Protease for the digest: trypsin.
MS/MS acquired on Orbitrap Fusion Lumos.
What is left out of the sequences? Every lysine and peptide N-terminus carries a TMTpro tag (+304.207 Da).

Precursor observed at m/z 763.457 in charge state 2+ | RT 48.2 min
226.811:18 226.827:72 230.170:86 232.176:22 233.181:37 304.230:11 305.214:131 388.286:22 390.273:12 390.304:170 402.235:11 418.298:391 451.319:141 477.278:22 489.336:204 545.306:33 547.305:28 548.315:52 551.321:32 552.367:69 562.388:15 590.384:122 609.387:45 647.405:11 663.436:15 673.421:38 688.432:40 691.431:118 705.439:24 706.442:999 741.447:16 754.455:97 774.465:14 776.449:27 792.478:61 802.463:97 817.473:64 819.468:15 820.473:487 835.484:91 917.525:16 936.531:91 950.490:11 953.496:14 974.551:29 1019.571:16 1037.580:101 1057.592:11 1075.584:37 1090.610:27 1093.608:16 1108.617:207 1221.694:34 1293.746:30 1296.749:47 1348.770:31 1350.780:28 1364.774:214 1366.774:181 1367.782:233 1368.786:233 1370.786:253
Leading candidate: IATTEPGTK
Confidence: 99%
PTMs: only the fixed ones
Formula: C55[13C]14H118N12[15N]4O21
Bond coverage: 8 of 8
Labelled peaks: whole tag (305.214) | a1 (390.304) | b1 (418.298) | y1 (451.319) | b2 (489.336) | y2 (552.367) | a3 (562.388) | b3 (590.384) | y3 (609.387) | a4 (663.436) | b4-H2O (673.421) | y4-H2O (688.432) | b4 (691.431) | y4 (706.442) | precursor-H2O²⁺ (754.455) | a5 (792.478) | b5-H2O (802.463) | y5-H2O (817.473) | b5 (820.473) | y5 (835.484) | b6 (917.525) | y6 (936.531) | b7 (974.551) | y7-H2O (1019.571) | y7 (1037.580) | b8-H2O (1057.592) | y8-H2O (1090.610) | y8 (1108.617)